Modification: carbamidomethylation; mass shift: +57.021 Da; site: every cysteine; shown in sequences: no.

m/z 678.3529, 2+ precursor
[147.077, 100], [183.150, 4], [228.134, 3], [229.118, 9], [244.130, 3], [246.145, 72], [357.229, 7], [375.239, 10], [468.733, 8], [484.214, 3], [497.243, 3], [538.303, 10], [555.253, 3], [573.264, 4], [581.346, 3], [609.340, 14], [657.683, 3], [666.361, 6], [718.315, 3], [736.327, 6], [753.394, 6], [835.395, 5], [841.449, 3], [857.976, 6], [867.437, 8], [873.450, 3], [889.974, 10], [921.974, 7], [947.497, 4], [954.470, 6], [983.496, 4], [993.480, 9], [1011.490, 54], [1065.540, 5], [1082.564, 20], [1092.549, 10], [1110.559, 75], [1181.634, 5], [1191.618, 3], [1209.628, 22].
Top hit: KFVYAGSNSGVVQ (0.99)
Elemental formula: C61H94N16O19
Cleavages seen: 10 of 12
From protein: Semaphorin-4D (Sema4d, O09126)
Position in protein: 485-497
Organism: Mus musculus
Precursor neutral mass: 1354.691 Da
Order taken from the database: K1-V3
Fragment matches:
y1+	147.077
y2-H2O+	228.134
y2-NH3+	229.118
SGV internal	244.130
y2+	246.145
b3-H2O+	357.229
b3+	375.239
b9-H2O++	468.733
b10-H2O++	497.243
b4+	538.303
a5+	581.346
b5+	609.340
b6+	666.361
b7+	753.394
b8+	867.437
b9+	954.470
a10+	983.496
b10-H2O+	993.480
b10+	1011.490
a11+	1082.564
b11-H2O+	1092.549
b11+	1110.559
a12+	1181.634
b12-H2O+	1191.618
b12+	1209.628

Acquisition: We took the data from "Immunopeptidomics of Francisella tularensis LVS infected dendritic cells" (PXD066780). Protease digestion: not performed. Acquisition was done on Q Exactive.